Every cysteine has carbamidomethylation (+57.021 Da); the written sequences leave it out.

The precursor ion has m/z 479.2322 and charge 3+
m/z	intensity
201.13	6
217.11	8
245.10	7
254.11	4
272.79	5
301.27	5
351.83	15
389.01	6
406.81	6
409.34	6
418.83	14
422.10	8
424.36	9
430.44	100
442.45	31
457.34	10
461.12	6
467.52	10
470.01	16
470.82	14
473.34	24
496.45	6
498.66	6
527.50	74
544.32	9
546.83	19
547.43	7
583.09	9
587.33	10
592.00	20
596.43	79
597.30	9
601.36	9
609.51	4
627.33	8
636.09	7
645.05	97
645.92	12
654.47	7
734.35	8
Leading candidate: FPVTCETGPGKDK
Match confidence: 90%
Elemental formula: C62H98N16O21S | Monoisotopic mass: 1434.6813 Da | Error: -4.6 ppm | Backbone bonds with an ion: 7 of 12 | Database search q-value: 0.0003 | Measured neutral mass: 1434.675 Da | Cleavage: one end was not made by the enzyme
Peak annotations: {"y5": 544.32, "y5++": 272.79, "y6 +G": 601.36, "y6++": 301.27, "y7++ +T": 351.83, "y9++ +CE": 496.45, "y10++ +T": 546.83, "y11++ +V": 596.43, "y12++ +P": 645.05, "y12+++": 430.44, "b6": 734.35, "b7-H2O++": 409.34, "a2": 217.11, "b5-H2O or y11-H2O++": 587.33, "parent-H2O+++": 473.34}

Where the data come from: Experimental condition: run type: standard; material: synthetic tryptic peptide pool. Tandem mass spectra were obtained on Orbitrap Fusion ETD by means of CID fragmentation. The fragment scans are low resolution (about ±0.5 m/z). Sample: chemically synthesised peptides.